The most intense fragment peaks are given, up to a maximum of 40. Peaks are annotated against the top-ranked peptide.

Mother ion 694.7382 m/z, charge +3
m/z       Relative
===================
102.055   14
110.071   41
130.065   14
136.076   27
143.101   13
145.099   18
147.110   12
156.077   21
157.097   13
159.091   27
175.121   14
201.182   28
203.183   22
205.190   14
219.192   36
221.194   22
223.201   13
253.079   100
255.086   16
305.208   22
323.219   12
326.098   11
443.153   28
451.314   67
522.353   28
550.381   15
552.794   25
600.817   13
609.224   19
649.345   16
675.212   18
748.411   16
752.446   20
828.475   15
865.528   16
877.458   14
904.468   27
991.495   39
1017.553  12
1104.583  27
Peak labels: 451.31 = y1 +K[+304.2054], 522.35 = y2 +A, 752.45 = y4 +TE, 865.53 = y5 +L, 649.35 = b3 +[+304.2054]-NTE, 748.41 = b4 +V, 877.46 = b5 +E, 991.50 = b6 +N, 1104.58 = b7 +L, 102.06 = imm. E
Peptide call: [+304.2054]-NTEVENLILTEAK[+304.2054]
Posterior probability: 0.99
Modified residues: an iTRAQ 8-plex tag on the N-terminus and an iTRAQ 8-plex tag on K13 | Elemental formula: C77[13C]14H156N22[15N]2O30 | Precursor error: +4.7 ppm | Intensity explained: 28% | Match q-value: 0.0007 | Organism: Penaeus vannamei | Precursor neutral mass: 2081.193 Da | Specificity: one end was not made by the enzyme | Residues the ladder does not order: N1-E3, T10-E11

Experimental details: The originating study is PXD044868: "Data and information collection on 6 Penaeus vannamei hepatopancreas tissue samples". Origin (species): Penaeus vannamei. Sample conditions: material: hepatopancreas; treatment: white spot syndrome virus infection; time: 12 h post infection. The proteins underwent trypsin digestion. Spectra were acquired on Q Exactive HF.